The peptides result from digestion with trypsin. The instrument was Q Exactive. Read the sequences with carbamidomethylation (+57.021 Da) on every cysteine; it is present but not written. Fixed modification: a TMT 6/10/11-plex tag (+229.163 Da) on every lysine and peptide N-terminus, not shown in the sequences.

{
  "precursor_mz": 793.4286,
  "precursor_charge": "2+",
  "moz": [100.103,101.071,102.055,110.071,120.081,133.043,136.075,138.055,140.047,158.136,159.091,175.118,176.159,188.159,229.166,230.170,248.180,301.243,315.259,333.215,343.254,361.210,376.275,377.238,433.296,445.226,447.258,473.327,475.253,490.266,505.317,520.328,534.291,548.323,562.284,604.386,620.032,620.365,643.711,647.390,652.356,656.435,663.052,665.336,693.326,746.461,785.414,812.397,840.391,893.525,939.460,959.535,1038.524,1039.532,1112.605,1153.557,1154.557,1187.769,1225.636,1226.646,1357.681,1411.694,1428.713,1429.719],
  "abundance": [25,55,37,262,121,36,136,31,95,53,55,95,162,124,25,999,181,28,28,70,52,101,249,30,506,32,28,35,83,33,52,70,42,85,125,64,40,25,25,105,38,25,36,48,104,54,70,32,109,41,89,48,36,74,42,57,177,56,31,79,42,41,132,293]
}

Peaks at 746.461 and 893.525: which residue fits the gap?
A difference of 147.064 is observed; it matches phenylalanine (F), residue mass 147.068.

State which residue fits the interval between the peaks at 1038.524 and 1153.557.
Measured gap 115.033 versus residue mass 115.027: a match to aspartate (D).

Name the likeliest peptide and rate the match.
1) MNSMFVVDGK, 0.99

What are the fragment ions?
mz,ion
120.08,immonium F
230.17,intact tag
333.22,a1
361.21,b1
376.28,y1
433.30,y2
447.26,a2
475.25,b2
534.29,a3
548.32,y3
562.28,b3
647.39,y4
693.33,b4
746.46,y5
812.40,a5
840.39,b5
893.53,y6
939.46,b6
1038.52,b7
1153.56,b8
1225.64,y9

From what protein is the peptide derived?
NACHT domain-containing protein (NEMVEDRAFT_v1g217272, A7STJ6), residues 355 to 364.

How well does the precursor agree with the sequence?
The calculated m/z equals 793.4278; accordingly, the error equals +1.1 ppm.